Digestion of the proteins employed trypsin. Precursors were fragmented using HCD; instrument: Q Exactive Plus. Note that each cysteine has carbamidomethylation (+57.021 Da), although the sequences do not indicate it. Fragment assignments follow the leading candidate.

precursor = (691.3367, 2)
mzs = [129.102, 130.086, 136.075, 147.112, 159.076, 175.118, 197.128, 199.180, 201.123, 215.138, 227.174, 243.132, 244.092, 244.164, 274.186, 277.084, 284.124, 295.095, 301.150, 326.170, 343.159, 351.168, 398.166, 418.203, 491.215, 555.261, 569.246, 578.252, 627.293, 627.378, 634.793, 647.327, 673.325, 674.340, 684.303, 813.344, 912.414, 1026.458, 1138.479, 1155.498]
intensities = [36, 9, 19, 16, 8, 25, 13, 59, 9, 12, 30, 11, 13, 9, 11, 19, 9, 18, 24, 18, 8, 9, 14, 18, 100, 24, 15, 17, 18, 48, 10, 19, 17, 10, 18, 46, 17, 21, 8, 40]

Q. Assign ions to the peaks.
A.
175.118	y(1)
418.203	y(4)
555.261	y(5)
684.303	y(6)
813.344	y(7)
912.414	y(8)
1026.458	y(9)
1155.498	y(10)
578.252	y(10)^2
634.793	y(11)^2
227.174	b(2)
1138.479	y(10)-NH3
569.246	y(10)-H2O^2
199.180	a(2)
215.138	internal IE-CO
243.132	internal IE
244.092	internal EN
343.159	internal ENV

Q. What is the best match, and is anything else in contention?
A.
#1 IIENVEEHGGER | 99%

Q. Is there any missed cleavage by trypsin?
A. Missed sites: 0.

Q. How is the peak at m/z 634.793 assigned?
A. You are looking at y(11)^2 at m/z 634.793, which corresponds to the last 11 residues (IENVEEHGGER), charge 2+.

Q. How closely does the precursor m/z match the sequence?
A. The error is -3.3 ppm relative to the theoretical m/z of 691.3390.